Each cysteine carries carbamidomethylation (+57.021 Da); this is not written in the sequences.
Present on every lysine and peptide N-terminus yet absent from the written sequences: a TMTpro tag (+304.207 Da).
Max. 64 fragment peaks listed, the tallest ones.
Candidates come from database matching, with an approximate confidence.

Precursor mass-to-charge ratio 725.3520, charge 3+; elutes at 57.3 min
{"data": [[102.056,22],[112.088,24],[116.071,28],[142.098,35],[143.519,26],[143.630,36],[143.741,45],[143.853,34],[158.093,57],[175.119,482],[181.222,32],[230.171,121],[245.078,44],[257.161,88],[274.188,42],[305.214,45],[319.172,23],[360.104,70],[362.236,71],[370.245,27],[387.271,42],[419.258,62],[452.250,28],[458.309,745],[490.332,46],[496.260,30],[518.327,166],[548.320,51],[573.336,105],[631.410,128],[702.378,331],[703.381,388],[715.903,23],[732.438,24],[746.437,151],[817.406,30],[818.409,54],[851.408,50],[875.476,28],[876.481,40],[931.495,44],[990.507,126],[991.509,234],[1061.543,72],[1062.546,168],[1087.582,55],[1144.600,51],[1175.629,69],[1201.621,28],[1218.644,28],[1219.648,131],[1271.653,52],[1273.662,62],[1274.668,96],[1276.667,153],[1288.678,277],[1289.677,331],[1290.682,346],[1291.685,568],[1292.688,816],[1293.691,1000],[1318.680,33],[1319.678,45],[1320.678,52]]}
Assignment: M(+15.99)SDNDNDTSAAAIPYIR
Reliability: 90%
Modified residues: oxidation on M1
Elemental formula: C84[13C]7H145N23[15N]2O34S
Calculated mass: 2173.0282 Da
Matched intensity: 10%
Bonds covered: 4 of 16
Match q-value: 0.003
Observed mass: 2173.034 Da
Residues whose order the peaks leave open: S2-A11, A12-I13, P14-I16
Fragment assignments:
- 112.088: immonium R-NH3
- 158.093: y1-NH3+
- 175.119: y1+
- 305.214: tag ion
- 452.250: b1+
- 548.320: y4+
- 732.438: y6+
- 1273.662: y12-H2O+
- 1274.668: y12-H2O+ isotope
Apparently also in the isolation window: GGVIDEDALVR, 2+, precursor 724.41. Ions: y2+ 274.188, y3+ 387.271, b2+ 419.258, y4+ 458.309, b3+ 518.327, y5+ 573.336, b4+ 631.410, y6+ 702.378, b5+ 746.437, y7+ 817.406, b6+ 875.476, b7+ 990.507, b8+ 1061.543

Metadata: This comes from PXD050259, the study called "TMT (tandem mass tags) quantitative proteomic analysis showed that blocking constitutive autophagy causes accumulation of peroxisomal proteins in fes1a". Organism of origin: Arabidopsis thaliana. Experimental condition: material: seedlings; medium: MS solid medium. The digesting enzyme was trypsin. The instrument in this experiment was Q Exactive HF; ions were fragmented by HCD.